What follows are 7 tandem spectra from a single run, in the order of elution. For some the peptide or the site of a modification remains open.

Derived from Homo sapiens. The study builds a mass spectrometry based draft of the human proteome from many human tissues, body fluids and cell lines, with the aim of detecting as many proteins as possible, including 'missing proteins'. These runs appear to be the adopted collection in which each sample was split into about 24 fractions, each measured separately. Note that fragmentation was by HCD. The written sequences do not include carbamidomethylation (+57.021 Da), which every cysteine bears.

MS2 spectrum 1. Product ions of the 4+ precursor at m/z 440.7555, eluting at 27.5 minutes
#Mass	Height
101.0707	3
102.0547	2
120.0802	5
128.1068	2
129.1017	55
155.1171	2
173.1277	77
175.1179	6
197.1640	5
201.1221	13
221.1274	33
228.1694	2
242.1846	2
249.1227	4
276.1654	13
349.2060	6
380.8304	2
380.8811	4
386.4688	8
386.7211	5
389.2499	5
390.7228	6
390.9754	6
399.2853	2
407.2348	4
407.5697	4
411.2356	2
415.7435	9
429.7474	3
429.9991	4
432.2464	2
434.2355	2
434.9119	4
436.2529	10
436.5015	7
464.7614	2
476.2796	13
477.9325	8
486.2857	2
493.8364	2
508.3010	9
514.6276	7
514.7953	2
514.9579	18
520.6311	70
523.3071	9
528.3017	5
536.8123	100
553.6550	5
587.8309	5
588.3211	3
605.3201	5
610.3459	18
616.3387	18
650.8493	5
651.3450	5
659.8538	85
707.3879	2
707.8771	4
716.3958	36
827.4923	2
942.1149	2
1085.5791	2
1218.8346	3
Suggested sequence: TVKISGEGRVKESITR
Match confidence: 99%
PTMs: none
Precursor mass error: -1.3 ppm
Bonds covered: 13 of 15
Protein: Filamin-B (FLNB, O75369)
Ions assigned: 659.8538 y12(2+) | 173.1277 a2 | 520.6311 y14(3+) | 716.3958 y13(2+) | 616.3387 y11(2+) | 276.1654 y2 | 201.1221 b2 | 476.2796 y4 | 436.2529 precursor-H2O(4+) | 523.3071 y9(2+) | 477.9325 y13(3+) | 436.5015 precursor-NH3(4+) | 349.2060 y9(3+) | 390.9754 y14(4+) M+1 | 175.1179 y1 | 390.7228 y14(4+) | 651.3450 y12-NH3(2+) | 605.3201 y5 | 587.8309 y10(2+) | 389.2499 y3 | 553.6550 y15(3+) | 650.8493 y12-H2O(2+) | 707.8771 y13-NH3(2+) | 464.7614 b9(2+) | 228.1694 int VK | 486.2857 y8-NH3(2+) | 514.7953 y9-NH3(2+) | 102.0547 E immonium | 707.3879 y13-H2O(2+) | 242.1846 int KI

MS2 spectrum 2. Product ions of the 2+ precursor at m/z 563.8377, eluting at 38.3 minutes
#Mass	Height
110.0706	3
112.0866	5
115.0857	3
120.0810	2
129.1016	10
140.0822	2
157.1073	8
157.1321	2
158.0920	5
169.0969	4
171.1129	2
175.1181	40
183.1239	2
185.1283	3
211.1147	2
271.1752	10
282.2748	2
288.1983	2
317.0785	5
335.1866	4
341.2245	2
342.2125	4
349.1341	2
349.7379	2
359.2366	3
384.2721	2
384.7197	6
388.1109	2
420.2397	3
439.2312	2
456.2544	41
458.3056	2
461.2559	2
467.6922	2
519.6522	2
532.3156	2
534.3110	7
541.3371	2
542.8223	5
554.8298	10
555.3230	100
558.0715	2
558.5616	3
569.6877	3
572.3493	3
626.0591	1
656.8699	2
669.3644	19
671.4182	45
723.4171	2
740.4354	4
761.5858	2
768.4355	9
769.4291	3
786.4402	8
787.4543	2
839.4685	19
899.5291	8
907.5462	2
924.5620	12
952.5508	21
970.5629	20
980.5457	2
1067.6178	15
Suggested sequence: RALDVNVALR
Match confidence: 99%
PTMs: none
Precursor mass error: -0.9 ppm
Bonds covered: 9 of 9
Protein: Retinol-binding protein 1 (RBP1, P09455)
Ions assigned: 555.3230 b5 | 671.4182 y6 | 456.2544 b4 | 175.1181 y1 | 952.5508 b9 | 970.5629 y9 | 669.3644 b6 | 839.4685 b8 | 924.5620 a9 | 554.8298 precursor-H2O(2+) | 271.1752 y2-NH3 | 768.4355 b7 | 786.4402 y7 | 899.5291 y8 | 157.1073 y1-H2O | 384.7197 b7(2+) | 158.0920 y1-NH3 | 112.0866 R-NH3 immonium | 740.4354 a7 | 342.2125 y3-NH3 | 335.1866 b6(2+) | 572.3493 y5 | 420.2397 b8(2+) | 359.2366 y3 | 185.1283 int AL | 439.2312 b4-NH3 | 458.3056 y4 | 288.1983 y2 | 171.1129 int VA | 211.1147 b2-NH3 | 341.2245 b3 | 157.1321 int AL-CO

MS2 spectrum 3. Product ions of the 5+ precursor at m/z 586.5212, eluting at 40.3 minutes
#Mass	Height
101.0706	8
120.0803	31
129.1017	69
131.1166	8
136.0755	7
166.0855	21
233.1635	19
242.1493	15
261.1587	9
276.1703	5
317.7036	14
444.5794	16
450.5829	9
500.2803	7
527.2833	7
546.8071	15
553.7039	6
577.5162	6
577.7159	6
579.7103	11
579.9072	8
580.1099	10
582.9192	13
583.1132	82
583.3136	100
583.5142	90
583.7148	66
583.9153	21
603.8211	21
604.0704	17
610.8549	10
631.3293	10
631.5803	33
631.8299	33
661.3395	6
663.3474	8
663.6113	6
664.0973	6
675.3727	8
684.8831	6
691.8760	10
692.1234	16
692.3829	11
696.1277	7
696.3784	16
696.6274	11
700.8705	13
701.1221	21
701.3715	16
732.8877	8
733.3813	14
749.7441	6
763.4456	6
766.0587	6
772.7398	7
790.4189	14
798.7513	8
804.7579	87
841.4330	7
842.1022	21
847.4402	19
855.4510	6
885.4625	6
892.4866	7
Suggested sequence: KFLQPGSPRKPPMDEKSLEEARKIF
Match confidence: 99%
PTMs: none
Precursor mass error: +0.2 ppm
Bonds covered: 12 of 24
Protein: Glutathione S-transferase A1 (GSTA1, P08263)
Ions assigned: 583.3136 precursor-NH3(5+) M+1 | 583.5142 precursor-NH3(5+) M+2 | 804.7579 y21(3+) | 583.1132 precursor-NH3(5+) | 583.7148 precursor-NH3(5+) M+3 | 120.0803 F immonium | 166.0855 y1 | 847.4402 y22(3+) | 546.8071 y9(2+) | 790.4189 b14(2+) | 317.7036 y5(2+) | 582.9192 precursor-H2O(5+) | 610.8549 y10(2+) | 261.1587 y2-H2O | 450.5829 y11(3+) | 675.3727 y11(2+) | 101.0706 Q immonium | 732.8877 y12(2+) | 527.2833 b14(3+) | 841.4330 b22(3+) | 892.4866 y7 | 500.2803 b4-NH3 | 763.4456 y6 | 276.1703 b2

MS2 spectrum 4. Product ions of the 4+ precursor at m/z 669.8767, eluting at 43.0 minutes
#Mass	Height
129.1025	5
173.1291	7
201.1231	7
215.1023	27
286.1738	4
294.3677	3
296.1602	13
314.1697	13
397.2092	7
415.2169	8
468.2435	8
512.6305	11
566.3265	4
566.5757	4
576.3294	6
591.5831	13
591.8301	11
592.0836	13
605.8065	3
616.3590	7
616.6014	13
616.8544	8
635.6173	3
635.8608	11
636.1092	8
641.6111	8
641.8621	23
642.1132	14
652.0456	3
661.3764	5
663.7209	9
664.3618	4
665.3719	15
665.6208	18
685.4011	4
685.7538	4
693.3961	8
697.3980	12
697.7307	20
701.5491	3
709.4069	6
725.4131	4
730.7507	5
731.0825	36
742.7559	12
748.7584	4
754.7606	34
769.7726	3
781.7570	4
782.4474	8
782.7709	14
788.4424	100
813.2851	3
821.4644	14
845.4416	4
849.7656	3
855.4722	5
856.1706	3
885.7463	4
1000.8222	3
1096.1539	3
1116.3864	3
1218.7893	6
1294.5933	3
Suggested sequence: (+42.01)-ATVTATTKVPEIRDVTRIERIGAH
Match confidence: 90%
PTMs: acetylation on the N-terminus
Precursor mass error: +2.2 ppm
Bonds covered: 9 of 23
Protein: RuvB-like 2 (RUVBL2, Q9Y230)
Ions assigned: 788.4424 y21(3+) | 731.0825 y19(3+) | 754.7606 y20(3+) | 215.1023 b2 | 641.8621 y23(4+) M+1 | 697.7307 y18(3+) M+1 | 665.6208 precursor-NH3(4+) | 665.3719 precursor-H2O(4+) | 642.1132 y23(4+) M+2 | 821.4644 y22(3+) | 592.0836 y21(4+) M+2 | 314.1697 b3 | 296.1602 b3-H2O | 591.5831 y21(4+) | 697.3980 y18(3+) | 512.6305 y13(3+) | 591.8301 y21(4+) M+1 | 663.7209 y17(3+) | 641.6111 y23(4+) | 415.2169 b4 | 468.2435 b5-H2O | 397.2092 b4-H2O | 173.1291 int TV-CO | 201.1231 int TV | 576.3294 y10(2+) | 286.1738 a3

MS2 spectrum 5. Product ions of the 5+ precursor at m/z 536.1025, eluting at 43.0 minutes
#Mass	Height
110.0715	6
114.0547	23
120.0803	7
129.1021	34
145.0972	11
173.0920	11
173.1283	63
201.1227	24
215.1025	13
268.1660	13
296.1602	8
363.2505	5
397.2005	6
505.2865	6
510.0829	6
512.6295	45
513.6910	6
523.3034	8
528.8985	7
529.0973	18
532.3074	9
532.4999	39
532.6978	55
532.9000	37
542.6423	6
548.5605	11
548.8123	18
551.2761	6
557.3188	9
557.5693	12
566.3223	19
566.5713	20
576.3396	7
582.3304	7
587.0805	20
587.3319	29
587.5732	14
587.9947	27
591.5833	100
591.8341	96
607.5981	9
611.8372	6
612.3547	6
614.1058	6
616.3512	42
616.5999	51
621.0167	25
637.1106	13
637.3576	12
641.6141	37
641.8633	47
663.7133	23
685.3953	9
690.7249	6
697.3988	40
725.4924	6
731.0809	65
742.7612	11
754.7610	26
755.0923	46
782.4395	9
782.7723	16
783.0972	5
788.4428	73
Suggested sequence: (+42.01)-ATVTATTKVPEIRDVTRIERIGAH
Match confidence: 90%
PTMs: acetylation on the N-terminus
Precursor mass error: +1.6 ppm
Bonds covered: 11 of 23
Protein: RuvB-like 2 (RUVBL2, Q9Y230)
Ions assigned: 788.4428 y21(3+) | 731.0809 y19(3+) | 532.6978 precursor-NH3(5+) | 755.0923 y20(3+) M+1 | 512.6295 y13(3+) | 697.3988 y18(3+) | 532.4999 precursor-H2O(5+) | 532.9000 precursor-NH3(5+) M+1 | 587.9947 y15(3+) | 754.7610 y20(3+) | 621.0167 y16(3+) | 663.7133 y17(3+) | 114.0547 b1 | 215.1025 b2 | 296.1602 b3-H2O | 576.3396 y10(2+) | 110.0715 H immonium

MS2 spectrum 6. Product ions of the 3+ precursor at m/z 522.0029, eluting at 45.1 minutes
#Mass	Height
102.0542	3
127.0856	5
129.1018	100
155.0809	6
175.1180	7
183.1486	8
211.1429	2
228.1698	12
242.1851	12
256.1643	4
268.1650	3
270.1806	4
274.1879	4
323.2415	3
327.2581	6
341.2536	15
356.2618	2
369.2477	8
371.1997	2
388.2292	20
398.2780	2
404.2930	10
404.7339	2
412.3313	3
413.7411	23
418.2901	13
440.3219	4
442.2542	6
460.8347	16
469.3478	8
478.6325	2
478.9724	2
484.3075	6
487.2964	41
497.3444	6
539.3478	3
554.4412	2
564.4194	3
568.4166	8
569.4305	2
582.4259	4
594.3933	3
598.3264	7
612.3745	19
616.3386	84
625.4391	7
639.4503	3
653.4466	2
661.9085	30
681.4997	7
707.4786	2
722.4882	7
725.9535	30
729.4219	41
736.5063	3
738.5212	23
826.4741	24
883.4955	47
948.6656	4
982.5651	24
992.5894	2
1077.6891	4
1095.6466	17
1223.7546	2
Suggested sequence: IKVKIVGPLEVNVR
Match confidence: 99%
PTMs: none
Precursor mass error: -0.2 ppm
Bonds covered: 13 of 13
Protein: Cartilage intermediate layer protein 1 (CILP, O75339)
Ions assigned: 616.3386 y5 | 883.4955 y8 | 487.2964 y4 | 729.4219 y6 | 725.9535 y13(2+) | 661.9085 y12(2+) | 982.5651 y9 | 826.4741 y7 | 738.5212 b7 | 413.7411 y7(2+) | 388.2292 y3 | 612.3745 y11(2+) | 1095.6466 y10 | 341.2536 b3 | 418.2901 b8(2+) | 242.1851 b2 | 228.1698 int KV | 183.1486 int PL-CO | 469.3478 b4 | 681.4997 b6 | 175.1180 y1 | 598.3264 y5-H2O | 155.0809 int GP | 442.2542 y8(2+) | 484.3075 y13(3+) | 127.0856 int GP-CO | 582.4259 b5 | 274.1879 y2 | 1077.6891 b10 | 440.3219 int VKIV | 270.1806 int IVG | 564.4194 b5-H2O | 539.3478 b10(2+) | 268.1650 int GPL | 102.0542 E immonium | 323.2415 b3-H2O | 211.1429 int PL | 356.2618 int KVK | 404.7339 y7-H2O(2+) | 371.1997 y3-NH3

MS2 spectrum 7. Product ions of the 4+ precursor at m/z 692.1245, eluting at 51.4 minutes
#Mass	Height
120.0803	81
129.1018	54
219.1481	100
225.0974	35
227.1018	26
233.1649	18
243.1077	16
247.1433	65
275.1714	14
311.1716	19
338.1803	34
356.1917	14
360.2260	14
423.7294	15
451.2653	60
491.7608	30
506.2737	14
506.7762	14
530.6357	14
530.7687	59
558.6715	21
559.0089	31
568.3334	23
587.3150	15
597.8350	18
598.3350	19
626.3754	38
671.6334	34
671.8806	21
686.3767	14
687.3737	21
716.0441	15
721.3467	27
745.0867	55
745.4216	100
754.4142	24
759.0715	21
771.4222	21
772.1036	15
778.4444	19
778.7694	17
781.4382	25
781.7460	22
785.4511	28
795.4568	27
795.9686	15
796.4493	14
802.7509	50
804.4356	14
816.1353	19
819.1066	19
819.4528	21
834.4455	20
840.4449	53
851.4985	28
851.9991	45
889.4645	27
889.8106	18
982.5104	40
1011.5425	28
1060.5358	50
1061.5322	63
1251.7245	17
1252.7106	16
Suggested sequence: VFLMIEQNTKSPLFM(+15.99)GKVVNPTQK
Match confidence: 75%
Could also be: VFLM(+15.99)IEQNTKSPLFMGKVVNPTQK - 15%
Protein: Alpha-1-antitrypsin (SERPINA1, P01009)
Ions assigned (top candidate): 219.1481 a2 | 120.0803 F immonium | 247.1433 b2 | 129.1018 y1-H2O | 840.4449 y22(3+) | 802.7509 y21(3+) | 982.5104 b17-NH3(2+) | 785.4511 y7 | 889.4645 y23(3+) | 781.4382 y14(2+) | 759.0715 y20(3+) | 311.1716 int VNP | 587.3150 y5 | 686.3767 y6 | 275.1714 y2 | 360.2260 b3